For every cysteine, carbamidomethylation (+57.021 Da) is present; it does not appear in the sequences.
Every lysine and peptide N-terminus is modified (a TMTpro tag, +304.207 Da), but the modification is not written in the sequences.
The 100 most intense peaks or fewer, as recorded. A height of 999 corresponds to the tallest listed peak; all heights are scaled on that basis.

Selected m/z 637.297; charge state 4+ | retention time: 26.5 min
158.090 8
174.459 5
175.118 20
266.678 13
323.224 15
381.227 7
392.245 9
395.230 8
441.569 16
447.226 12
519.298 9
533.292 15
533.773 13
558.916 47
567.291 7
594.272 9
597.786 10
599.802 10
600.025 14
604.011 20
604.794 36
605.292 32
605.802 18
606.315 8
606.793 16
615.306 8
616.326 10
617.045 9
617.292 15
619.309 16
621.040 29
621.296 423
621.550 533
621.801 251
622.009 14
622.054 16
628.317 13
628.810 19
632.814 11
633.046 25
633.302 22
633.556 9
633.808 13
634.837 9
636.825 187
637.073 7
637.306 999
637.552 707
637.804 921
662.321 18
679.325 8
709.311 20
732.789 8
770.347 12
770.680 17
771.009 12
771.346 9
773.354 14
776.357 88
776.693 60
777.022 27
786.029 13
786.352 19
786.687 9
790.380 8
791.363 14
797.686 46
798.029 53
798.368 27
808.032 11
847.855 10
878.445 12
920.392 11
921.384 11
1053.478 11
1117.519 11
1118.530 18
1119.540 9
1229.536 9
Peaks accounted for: 621.550 (parent-CH4SO⁴⁺ M+1), 621.296 (parent-CH4SO⁴⁺), 621.801 (parent-CH4SO⁴⁺ M+2), 633.046 (parent-NH3⁴⁺), 633.302 (parent-NH3⁴⁺ M+1), 175.118 (y1), 662.321 (y6), 622.054 (parent-CH4SO⁴⁺ M+3), 533.292 (b6²⁺), 791.363 (y7), 773.354 (y7-H2O), 633.808 (parent-NH3⁴⁺ M+3), 266.678 (b2²⁺), 447.226 (y4), 920.392 (y8), 633.556 (parent-NH3⁴⁺ M+2), 732.789 (y12-NH3²⁺), 395.230 (b4²⁺), 158.090 (y1-NH3)
First choice: ARQEFEERM(ox)EEESQSQGR
Match probability: 0.90
Runners-up: none in contention
Formula: C96[13C]7H165N31[15N]2O40S
Calculated mass: 2545.1788 Da
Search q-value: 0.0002
Neutral mass: 2545.159 Da

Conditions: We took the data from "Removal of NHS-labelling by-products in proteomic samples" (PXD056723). The study covers Homo sapiens and Bos taurus. Sample details: strain: Expi293; material: cell line tryptic peptides; treatment: Tris quench. Peptides were produced with trypsin as the protease. The measurements used Orbitrap Ascend as the mass spectrometer and HCD for fragmentation.